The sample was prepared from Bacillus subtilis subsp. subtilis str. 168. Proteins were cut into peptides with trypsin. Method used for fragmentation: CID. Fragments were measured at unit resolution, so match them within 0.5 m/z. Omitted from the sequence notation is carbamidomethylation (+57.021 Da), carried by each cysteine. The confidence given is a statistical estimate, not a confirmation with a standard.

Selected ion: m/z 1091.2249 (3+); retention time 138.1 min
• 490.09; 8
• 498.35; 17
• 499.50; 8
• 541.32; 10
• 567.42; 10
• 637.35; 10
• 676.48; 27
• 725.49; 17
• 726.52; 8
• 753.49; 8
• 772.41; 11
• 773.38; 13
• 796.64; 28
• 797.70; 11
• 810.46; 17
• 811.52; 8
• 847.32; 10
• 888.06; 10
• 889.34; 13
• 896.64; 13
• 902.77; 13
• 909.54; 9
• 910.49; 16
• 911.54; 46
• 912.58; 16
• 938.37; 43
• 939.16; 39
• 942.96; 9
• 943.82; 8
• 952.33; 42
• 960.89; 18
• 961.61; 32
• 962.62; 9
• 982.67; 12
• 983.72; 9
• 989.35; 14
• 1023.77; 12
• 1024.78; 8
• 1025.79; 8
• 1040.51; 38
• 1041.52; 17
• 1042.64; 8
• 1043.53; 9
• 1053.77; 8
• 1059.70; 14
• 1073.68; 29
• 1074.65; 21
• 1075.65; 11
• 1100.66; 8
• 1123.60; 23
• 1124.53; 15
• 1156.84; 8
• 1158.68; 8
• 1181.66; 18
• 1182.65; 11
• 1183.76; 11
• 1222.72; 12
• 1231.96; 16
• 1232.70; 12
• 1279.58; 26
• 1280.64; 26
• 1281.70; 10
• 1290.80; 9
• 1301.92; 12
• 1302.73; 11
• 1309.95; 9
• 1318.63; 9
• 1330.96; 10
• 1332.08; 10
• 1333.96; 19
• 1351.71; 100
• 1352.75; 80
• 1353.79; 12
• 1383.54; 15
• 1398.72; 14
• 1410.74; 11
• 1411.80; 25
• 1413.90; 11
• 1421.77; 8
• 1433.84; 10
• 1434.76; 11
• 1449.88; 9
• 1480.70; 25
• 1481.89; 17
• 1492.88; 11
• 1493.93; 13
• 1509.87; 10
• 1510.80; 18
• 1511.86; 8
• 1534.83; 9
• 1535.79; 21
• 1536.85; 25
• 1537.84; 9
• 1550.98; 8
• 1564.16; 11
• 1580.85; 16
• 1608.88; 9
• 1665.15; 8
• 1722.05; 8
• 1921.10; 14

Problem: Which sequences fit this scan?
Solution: AHISVPVQEISFLELQEPTIETGFEACVK (prob. 0.99)

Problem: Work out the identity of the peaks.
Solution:
753.49: y6
810.46: y7
911.54: y8
1040.51: y9
1351.71: y12
1480.70: y13
1608.88: y14
982.67: y17++
1421.77: b13
1550.98: b14
896.64: b16++
1921.10: b17
1231.96: b22++
1333.96: b24++
1433.84: b26++
952.33: b17-H2O++
1222.72: b22-H2O++
676.48: a7 or y12++
811.52: y7 13C
912.58: y8 13C
1041.52: y9 13C
1352.75: y12 13C
1481.89: y13 13C

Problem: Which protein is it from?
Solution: Sirohydrochlorin ferrochelatase (sirB, O34632), residues 30 to 58.

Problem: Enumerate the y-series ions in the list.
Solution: y6, y7, y8, y9, y12, y13, y14 and y17.

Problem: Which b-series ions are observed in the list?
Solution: b13, b14, b16, b17, b22, b24 and b26.